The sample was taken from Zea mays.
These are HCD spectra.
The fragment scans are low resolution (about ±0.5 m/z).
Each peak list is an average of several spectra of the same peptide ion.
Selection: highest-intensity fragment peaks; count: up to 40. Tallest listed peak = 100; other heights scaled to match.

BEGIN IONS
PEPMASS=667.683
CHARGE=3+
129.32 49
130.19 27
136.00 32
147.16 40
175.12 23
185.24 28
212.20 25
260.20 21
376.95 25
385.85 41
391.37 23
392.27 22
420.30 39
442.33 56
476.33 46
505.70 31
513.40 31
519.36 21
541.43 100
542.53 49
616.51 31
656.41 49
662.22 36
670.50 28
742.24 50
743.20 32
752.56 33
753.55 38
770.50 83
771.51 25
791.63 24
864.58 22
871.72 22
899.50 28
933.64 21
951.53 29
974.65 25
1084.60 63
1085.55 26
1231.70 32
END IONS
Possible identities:
* RATLVQTFGQENHVC(cam)LK - almost certain
Modifications: carbamidomethylation on C15; Molecular formula: C86H141N27O26S; Intensity explained: 54%
Peaks accounted for:
| m/z | ion |
|---|---|
| 541.43 | b_5 |
| 770.50 | y_6 or b_7 |
| 1084.60 | y_9 |
| 442.33 | b_4 |
| 742.24 | b_13(2+) |
| 656.41 | y_5 |
| 385.85 | b_7(2+) or y_6(2+) |
| 147.16 | y_1 |
| 420.30 | y_3 |
| 1231.70 | b_11 or y_10 |
| 616.51 | y_10(2+) or b_11(2+) |
| 899.50 | y_7 |
| 1085.55 | y_9+i |
| 974.65 | b_9 |
| 376.95 | b_7-H2O(2+) or y_6-H2O(2+) |
| 791.63 | b_14(2+) |
| 871.72 | b_15(2+) |
| 260.20 | y_2 |
| 519.36 | y_4 |